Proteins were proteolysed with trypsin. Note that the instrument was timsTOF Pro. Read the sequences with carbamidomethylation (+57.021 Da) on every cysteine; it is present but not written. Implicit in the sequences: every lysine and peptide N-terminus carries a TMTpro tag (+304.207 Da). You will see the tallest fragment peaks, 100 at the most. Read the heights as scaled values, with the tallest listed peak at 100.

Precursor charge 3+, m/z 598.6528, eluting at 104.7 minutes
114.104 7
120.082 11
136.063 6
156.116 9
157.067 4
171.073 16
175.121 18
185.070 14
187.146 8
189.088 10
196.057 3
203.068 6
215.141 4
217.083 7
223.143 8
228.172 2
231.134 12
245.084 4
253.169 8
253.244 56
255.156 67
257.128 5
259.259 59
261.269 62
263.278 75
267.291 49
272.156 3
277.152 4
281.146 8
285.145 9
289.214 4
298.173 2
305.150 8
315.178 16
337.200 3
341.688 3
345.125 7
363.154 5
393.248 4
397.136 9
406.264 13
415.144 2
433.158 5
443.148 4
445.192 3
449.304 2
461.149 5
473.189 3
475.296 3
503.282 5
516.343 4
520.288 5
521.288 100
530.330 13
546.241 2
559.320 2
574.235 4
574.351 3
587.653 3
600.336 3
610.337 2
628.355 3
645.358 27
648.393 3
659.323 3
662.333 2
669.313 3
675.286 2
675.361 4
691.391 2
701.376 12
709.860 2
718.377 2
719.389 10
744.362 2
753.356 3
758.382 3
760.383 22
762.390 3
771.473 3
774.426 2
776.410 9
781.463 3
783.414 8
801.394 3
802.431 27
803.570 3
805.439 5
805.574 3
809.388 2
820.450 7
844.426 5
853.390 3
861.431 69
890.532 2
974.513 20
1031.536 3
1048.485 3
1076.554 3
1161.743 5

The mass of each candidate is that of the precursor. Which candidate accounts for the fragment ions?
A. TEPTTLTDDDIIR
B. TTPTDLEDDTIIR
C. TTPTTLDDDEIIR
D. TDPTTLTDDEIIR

Option D, TDPTTLTDDEIIR.

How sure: 99%
Annotated peaks: y1 (175.121), b1 (406.264), internal LTDD (445.192), internal TDDE (461.149), internal DDEI (473.189), b2-18 (503.282), b2 (521.288), y4 (530.330), b3-18 (600.336), y5 (645.358), a4 (691.391), b4-18 (701.376), b4 (719.389), y6 (760.383), b5-18 (802.431), y7 (861.431), y8 (974.513)